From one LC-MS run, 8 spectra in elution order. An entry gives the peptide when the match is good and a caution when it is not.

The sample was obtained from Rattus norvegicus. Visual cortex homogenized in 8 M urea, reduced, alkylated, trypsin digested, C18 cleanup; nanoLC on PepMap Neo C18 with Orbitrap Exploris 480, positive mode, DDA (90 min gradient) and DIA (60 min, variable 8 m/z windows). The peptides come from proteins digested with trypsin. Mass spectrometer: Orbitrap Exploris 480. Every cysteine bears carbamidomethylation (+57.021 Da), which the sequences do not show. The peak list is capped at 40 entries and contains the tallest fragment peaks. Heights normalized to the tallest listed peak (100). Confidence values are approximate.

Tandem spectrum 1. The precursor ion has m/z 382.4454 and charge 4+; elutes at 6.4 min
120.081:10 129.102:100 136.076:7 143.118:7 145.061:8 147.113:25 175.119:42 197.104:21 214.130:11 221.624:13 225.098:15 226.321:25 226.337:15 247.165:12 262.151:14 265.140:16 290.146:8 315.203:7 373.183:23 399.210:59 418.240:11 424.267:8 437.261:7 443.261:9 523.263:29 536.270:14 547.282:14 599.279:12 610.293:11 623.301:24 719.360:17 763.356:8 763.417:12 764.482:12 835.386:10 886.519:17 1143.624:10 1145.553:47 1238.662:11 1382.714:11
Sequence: GSGSHLNDKDKNVR
ID confidence: possible, 60%
Ions assigned: y1+ = 175.119; y10+ = 1238.662; y12+ = 1382.714; b2+ = 145.061

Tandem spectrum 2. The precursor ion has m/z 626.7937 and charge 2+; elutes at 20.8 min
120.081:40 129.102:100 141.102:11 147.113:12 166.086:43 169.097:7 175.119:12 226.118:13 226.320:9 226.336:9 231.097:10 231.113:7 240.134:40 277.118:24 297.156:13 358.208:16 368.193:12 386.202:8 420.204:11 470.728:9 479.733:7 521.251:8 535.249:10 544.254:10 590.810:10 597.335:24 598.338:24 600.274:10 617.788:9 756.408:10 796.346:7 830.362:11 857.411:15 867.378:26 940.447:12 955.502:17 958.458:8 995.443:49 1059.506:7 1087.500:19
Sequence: EKQAREDTEF
ID confidence: confident, 99%
Ions assigned: y1+ = 166.086; y6+ = 796.346; y7+ = 867.378; y8+ = 995.443; b3+ = 386.202; b7+ = 857.411; b8+ = 958.458; b8++ = 479.733; b9+ = 1087.500; b9++ = 544.254; y2-H2O+ = 277.118; b2-H2O+ = 240.134; b3-H2O+ = 368.193; b7-H2O++ = 420.204; b8-H2O+ = 940.447; b8-H2O++ = 470.728; b9-H2O++ = 535.249; a3+ = 358.208; a9+ = 1059.506; precursor-H2O++ = 617.788; internal TE = 231.097; Imm-F = 120.081

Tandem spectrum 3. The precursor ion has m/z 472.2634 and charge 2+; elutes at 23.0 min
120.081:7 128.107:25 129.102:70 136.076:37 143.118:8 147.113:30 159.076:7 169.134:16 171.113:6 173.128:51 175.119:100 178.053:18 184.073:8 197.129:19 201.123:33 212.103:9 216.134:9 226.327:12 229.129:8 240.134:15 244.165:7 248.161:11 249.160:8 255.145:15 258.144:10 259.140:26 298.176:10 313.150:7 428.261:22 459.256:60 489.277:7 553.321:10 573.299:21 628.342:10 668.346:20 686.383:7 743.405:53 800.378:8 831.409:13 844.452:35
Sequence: VTGLNPNTK
ID confidence: confident, 99%
Ions assigned: y1+ = 147.113; y2+ = 248.161; y4+ = 459.256; y5+ = 573.299; y6+ = 686.383; y7+ = 743.405; y8+ = 844.452; b2+ = 201.123; b3+ = 258.144; y1-H2O+ = 129.102; b3-H2O+ = 240.134; a2+ = 173.128; internal PNT = 313.150

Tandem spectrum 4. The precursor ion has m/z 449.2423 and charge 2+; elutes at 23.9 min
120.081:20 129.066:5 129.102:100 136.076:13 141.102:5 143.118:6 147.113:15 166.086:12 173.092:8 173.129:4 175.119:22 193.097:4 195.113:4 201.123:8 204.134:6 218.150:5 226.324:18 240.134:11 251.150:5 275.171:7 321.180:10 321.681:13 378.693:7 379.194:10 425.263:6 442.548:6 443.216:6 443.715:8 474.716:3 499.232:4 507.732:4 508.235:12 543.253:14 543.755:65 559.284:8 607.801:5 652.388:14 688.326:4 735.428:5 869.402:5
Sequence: LGDHSLQK
ID confidence: probable, 90%
Ions assigned: y1+ = 147.113; y2+ = 275.171; y1-H2O+ = 129.102; a2+ = 143.118

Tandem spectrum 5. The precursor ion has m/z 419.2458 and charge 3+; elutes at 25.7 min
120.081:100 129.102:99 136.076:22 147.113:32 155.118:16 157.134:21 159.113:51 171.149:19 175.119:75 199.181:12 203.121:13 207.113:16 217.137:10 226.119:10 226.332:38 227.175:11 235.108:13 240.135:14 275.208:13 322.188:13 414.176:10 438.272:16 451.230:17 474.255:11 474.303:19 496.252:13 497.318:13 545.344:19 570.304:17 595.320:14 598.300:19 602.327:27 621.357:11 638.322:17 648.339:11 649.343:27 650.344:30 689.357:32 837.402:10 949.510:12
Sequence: AIHEFLAAQKK
ID confidence: probable, 90%
Ions assigned: y1+ = 147.113; y2+ = 275.208; y4+ = 474.303; y5+ = 545.344; b3+ = 322.188; b4+ = 451.230; b4++ = 226.119; b5+ = 598.300; y1-H2O+ = 129.102; a2+ = 157.134; a5+ = 570.304; internal HEF = 414.176; Imm-F = 120.081

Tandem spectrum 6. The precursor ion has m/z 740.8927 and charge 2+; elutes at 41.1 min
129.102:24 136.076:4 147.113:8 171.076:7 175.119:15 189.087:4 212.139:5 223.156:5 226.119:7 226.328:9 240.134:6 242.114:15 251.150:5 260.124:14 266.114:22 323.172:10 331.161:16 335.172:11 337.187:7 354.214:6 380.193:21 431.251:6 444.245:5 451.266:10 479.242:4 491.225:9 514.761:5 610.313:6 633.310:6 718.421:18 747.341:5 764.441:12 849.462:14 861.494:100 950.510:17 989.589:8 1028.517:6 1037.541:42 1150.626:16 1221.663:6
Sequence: TSAALSTMGSAISRK
ID confidence: confident, 99%
Ions assigned: y1+ = 147.113; y7+ = 718.421; y8+ = 849.462; y9+ = 950.510; y10+ = 1037.541; y11+ = 1150.626; y12+ = 1221.663; b2+ = 189.087; b3+ = 260.124; b4+ = 331.161; b5+ = 444.245; y1-H2O+ = 129.102; b2-H2O+ = 171.076; b3-H2O+ = 242.114

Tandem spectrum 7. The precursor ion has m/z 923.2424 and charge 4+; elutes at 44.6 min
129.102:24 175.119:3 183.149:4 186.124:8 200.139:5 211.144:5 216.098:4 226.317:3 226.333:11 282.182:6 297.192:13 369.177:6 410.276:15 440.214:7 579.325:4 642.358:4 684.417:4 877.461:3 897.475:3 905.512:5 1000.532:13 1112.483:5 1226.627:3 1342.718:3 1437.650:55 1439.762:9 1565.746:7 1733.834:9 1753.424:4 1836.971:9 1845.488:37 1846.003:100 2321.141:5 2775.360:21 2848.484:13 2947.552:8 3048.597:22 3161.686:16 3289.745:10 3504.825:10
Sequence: GKSQQLTVSAAQKPRPSSGNLLQSPEPSYGPARPR
ID confidence: probable, 90%
Ions assigned: y1+ = 175.119; y11+ = 1226.627; y27+ = 2848.484; y28+ = 2947.552; y29+ = 3048.597; y30+ = 3161.686; y31+ = 3289.745; y33+ = 3504.825; b2+ = 186.124; b6+ = 642.358; b26+++ = 897.475; precursor++ = 1845.488; precursor++ isotope = 1846.003

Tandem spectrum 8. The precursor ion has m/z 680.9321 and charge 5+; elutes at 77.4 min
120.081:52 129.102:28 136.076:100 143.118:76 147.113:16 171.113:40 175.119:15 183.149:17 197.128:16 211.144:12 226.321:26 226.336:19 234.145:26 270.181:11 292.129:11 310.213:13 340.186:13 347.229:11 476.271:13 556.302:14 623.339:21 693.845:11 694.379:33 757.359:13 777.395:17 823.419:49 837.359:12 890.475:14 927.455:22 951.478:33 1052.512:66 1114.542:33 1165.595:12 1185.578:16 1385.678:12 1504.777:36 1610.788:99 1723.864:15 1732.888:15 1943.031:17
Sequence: EQQHFGQPSSYFLQLPQAMELNRDHMIR
ID confidence: possible, 60%
Ions assigned: y1+ = 175.119; y4+ = 556.302; y11+ = 1385.678; y13+ = 1610.788; y14+ = 1723.864; y9-H2O+ = 1165.595; b7-H2O+ = 837.359; Imm-F = 120.081; Imm-Y = 136.076